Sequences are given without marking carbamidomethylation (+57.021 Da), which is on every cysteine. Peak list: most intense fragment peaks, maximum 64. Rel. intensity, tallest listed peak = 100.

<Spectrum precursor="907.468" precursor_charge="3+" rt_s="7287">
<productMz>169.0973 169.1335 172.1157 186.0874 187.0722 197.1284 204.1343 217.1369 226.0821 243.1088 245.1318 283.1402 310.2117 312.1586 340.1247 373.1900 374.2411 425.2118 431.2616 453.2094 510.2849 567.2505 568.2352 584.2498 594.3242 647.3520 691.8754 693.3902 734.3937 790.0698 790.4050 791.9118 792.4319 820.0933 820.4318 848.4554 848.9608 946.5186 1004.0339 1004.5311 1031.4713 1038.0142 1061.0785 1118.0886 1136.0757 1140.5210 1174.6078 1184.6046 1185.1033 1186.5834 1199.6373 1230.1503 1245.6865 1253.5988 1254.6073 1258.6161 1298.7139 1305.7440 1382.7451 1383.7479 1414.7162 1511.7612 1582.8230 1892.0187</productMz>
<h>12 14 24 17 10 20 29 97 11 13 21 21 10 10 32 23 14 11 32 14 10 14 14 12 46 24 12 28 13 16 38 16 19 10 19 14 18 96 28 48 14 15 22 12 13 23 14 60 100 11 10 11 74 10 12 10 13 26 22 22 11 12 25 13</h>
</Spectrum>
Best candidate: MIQNNLDPVIAEHPENLVVYGGIGK, probability 0.90
Monoisotopic mass: 2719.4003 Da
Matched intensity: 53%
Protein match: Urocanate hydratase (hutU, Q6MJM2)
Location: 30-54
Species: Bdellovibrio bacteriovorus
Precursor neutral mass: 2719.382 Da
Order not fixed by the main ion series: M1-I2, N4-L6, P8-V9, A11-E12, P14-V18, G22-I23, G24-K25
Annotation: int. PV-CO at 169.1335; int. PV at 197.1284; y2 at 204.1343; a2 at 217.1369; int. QN at 243.1088; b2 at 245.1318; int. PVI at 310.2117; b3 at 373.1900; y4 at 374.2411; y5 at 431.2616; b5-NH3 at 584.2498; y6 at 594.3242; int. PVIAEH at 647.3520; y13 2+ at 691.8754; y7 at 693.3902; y15 2+ at 791.9118; y16 2+ at 848.4554; y16 2+ isotope at 848.9608; y18 2+ at 946.5186; y19 2+ at 1004.0339; y19 2+ isotope at 1004.5311; y22 2+ at 1174.6078; y12 at 1245.6865; y13 at 1382.7451; y13 isotope at 1383.7479; y15 at 1582.8230; y18 at 1892.0187

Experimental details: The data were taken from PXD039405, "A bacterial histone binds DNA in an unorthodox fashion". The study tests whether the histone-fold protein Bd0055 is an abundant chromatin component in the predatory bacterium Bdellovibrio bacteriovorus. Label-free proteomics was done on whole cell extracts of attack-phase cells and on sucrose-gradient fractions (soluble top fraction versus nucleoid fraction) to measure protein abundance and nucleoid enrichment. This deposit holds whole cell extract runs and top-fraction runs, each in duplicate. The sample: organism: Bdellovibrio bacteriovorus; material: cells; extract: whole cell extract; method: Q Exactive, HCD, 120 min gradient. Proteins were digested with trypsin. Frag. method: HCD.